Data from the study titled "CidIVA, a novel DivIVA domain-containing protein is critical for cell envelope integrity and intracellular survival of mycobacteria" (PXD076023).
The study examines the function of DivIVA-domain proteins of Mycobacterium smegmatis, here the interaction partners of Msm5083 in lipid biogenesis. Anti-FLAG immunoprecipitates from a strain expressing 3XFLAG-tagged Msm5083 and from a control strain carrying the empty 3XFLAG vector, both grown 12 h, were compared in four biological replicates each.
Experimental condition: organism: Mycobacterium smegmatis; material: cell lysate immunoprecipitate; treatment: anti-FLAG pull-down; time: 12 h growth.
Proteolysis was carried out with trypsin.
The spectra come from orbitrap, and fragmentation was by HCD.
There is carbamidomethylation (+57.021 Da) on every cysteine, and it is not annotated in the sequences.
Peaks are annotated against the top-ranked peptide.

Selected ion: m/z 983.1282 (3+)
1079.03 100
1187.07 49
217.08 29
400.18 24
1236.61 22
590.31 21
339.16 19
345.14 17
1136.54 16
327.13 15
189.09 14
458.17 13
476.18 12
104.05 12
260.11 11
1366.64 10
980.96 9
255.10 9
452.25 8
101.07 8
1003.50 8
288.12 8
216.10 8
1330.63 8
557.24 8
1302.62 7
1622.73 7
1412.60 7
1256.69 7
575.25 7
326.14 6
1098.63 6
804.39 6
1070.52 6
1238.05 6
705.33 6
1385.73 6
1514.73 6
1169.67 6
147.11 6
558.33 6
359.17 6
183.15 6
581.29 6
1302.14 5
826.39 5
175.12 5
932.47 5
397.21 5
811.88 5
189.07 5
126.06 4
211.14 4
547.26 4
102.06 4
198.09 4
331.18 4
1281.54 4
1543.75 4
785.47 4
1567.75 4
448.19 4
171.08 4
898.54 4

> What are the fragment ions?
175.12,y1 +R
590.31,y5
705.33,y6 +D
804.39,y7 +V
932.47,y8 +Q
1003.50,y9 +A
1543.75,y14
980.96,y17²⁺ +TCR
1079.03,y19²⁺ +PV
1136.54,y20²⁺ +D
1187.07,y21²⁺ +T
1236.61,y22²⁺ +V
1302.14,y23²⁺ +M
1330.63,y24²⁺ +G
217.08,b2 +SE
288.12,b3 +A
345.14,b4 +G
476.18,b5 +M
575.25,b6 +V
1070.52,y19-NH3²⁺
327.13,b4-H2O
458.17,b5-H2O
557.24,b6-H2O
189.09,a2
448.19,a5
189.07,internal-GM
198.09,internal-NT-H2O
216.10,internal-NT
260.11,internal-AGM
359.17,internal-AGMV
101.07,Imm-Q
102.06,Imm-E
104.05,Imm-M

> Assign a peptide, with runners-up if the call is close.
SEAGMVTDPVTCRPDNTLAQVDALCAR (0.99)

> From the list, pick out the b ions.
b2, b3, b4, b5 and b6.

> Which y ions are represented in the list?
y1, y5, y6, y7, y8, y9, y14, y17, y19, y20, y21, y22, y23 and y24.

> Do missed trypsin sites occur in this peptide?
There are none.